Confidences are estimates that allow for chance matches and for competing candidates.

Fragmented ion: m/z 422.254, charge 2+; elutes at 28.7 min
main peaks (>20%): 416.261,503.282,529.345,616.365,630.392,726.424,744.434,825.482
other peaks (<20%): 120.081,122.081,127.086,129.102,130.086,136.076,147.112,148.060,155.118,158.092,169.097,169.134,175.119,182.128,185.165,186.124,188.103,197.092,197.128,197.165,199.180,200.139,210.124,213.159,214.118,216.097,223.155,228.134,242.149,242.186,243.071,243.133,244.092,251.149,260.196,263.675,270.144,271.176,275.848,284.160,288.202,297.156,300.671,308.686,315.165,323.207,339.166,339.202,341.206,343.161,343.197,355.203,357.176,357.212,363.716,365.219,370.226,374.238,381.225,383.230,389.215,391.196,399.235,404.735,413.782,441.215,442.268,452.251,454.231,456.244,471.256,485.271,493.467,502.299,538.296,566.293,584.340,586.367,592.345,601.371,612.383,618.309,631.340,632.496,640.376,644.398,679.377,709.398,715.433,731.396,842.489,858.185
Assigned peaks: 175.119 (y1); 288.202 (y2); 416.261 (y3); 529.345 (y4); 630.392 (y5); 744.434 (y6); 214.118 (b2); 315.165 (b3); 158.092 (y1-NH3); 271.176 (y2-NH3); 399.235 (y3-NH3); 612.383 (y5-H2O); 726.424 (y6-H2O); 363.716 (y6-H2O++); 197.092 (b2-NH3); 297.156 (b3-H2O); 538.296 (b5-H2O); 186.124 (a2); 188.103 (internal-NT-CO); 216.097 (internal-NT); 242.149 (internal-IQ); 343.197 (internal-TIQ)
Likeliest peptide: VNTIQIR
How sure: 99%
Also possible: nothing close
Modified residues: none
Cleavages seen: 6 of 6
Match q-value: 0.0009
Order not shown by the fragments: none

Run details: Organism of origin: Staphylococcus aureus. For digestion, trypsin was used. Mass spectrometer used: Q Exactive.